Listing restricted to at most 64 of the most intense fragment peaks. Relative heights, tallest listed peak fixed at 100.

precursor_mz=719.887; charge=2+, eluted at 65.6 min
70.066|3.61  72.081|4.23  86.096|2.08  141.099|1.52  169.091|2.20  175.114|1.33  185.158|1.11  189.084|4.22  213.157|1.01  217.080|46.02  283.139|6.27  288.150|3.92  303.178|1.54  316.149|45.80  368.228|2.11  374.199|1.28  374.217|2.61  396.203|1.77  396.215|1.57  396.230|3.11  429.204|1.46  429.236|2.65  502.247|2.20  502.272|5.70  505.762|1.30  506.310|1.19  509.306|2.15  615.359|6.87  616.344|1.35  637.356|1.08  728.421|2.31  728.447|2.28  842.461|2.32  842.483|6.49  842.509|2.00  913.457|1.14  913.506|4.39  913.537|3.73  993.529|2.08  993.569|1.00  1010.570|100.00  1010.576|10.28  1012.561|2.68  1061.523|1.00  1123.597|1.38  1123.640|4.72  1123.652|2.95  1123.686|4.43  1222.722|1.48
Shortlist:
1) SEVLPANLLQAQR 0.99
Chemical formula: C62H107N19O20
Taxon: Limosilactobacillus reuteri
Marked peaks:
m/z 217.080: b2
m/z 316.149: b3
m/z 1010.576: y9
m/z 615.359: y5
m/z 842.483: y7
m/z 283.139: int(PAN)
m/z 502.272: y4
m/z 72.081: imm V
m/z 189.084: a2
m/z 288.150: a3
m/z 913.537: y8
m/z 70.066: imm P
m/z 396.230: int(LPAN)
m/z 1123.652: y10
m/z 429.236: b4
m/z 374.217: y3
m/z 728.447: y6
m/z 509.306: int(PANLL)
m/z 86.096: imm L/I
m/z 993.529: y9-17
m/z 303.178: y2
m/z 1222.722: y11
m/z 175.114: y1
m/z 213.157: int(VL)

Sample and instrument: Digestion of the proteins employed trypsin. Spectra from TripleTOF 5600.